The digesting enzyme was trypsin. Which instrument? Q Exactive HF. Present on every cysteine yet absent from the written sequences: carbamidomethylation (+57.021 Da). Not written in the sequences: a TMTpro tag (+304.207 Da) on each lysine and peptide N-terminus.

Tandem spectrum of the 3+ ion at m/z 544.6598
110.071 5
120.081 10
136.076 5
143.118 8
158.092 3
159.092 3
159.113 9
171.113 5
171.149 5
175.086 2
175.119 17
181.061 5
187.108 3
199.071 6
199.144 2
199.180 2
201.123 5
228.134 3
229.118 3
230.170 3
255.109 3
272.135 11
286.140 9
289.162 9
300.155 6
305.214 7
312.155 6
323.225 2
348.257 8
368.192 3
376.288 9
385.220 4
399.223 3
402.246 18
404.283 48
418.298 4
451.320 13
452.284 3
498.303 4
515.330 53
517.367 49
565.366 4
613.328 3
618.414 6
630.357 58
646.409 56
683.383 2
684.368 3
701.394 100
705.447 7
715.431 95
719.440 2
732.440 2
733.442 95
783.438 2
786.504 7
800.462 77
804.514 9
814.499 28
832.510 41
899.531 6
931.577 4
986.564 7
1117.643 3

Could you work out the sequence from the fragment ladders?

Neutral mass 1630.958 Da (precursor m/z 544.6598, 3+).

y fragments, read from the C-terminus, starting with one water and one proton (19.018):
y1 175.119: +156.101 = R
y2 289.162: +114.043 = N
y3 402.246: +113.084 = L/I
y4 515.330: +113.084 = L/I
y5 630.357: +115.027 = D
y6 701.394: +71.037 = A
y7 800.462: +99.068 = V
y8 899.531: +99.069 = V
y9 986.564: +87.033 = S
From the end of the y ladder to the whole peptide (MH+): 645.40 = an unassigned stretch

From a start of one proton (1.007), the b ions read from the N-terminal end:
b1 404.283: +403.276 = V with the terminal +304.21
b2 517.367: +113.084 = L/I
b3 646.409: +129.042 = E
b4 733.442: +87.033 = S
b5 832.510: +99.068 = V
b6 931.577: +99.067 = V
b(n) 1117.643: +186.066 = possibly W, or A + D, or E + G

The matched peptide is VLESVVADLLNR, calculated mass 1630.958 Da. Telling L from I takes more than these masses.

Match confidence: confident
Peak annotations: 175.119 is y1; 289.162 is y2; 402.246 is y3; 515.330 is y4; 630.357 is y5; 701.394 is y6; 800.462 is y7; 899.531 is y8; 986.564 is y9; 404.283 is b1; 517.367 is b2; 646.409 is b3; 733.442 is b4; 832.510 is b5; 931.577 is b6; 1117.643 is b8; 158.092 is y1-NH3; 272.135 is y2-NH3; 385.220 is y3-NH3; 498.303 is y4-NH3; 613.328 is y5-NH3; 683.383 is y6-H2O; 684.368 is y6-NH3; 783.438 is y7-NH3; 715.431 is b4-H2O; 814.499 is b5-H2O; 376.288 is a1; 618.414 is a3; 705.447 is a4; 804.514 is a5; 143.118 is int VA-CO; 159.113 is int SV-CO; 171.113 is int VA; 171.149 is int VV-CO; 187.108 is int SV; 199.144 is int VV; 201.123 is int DL-CO; 228.134 is int LN; 229.118 is int DL; 286.140 is int VAD; 300.155 is int ADL; 399.223 is int VADL; 305.214 is intact tag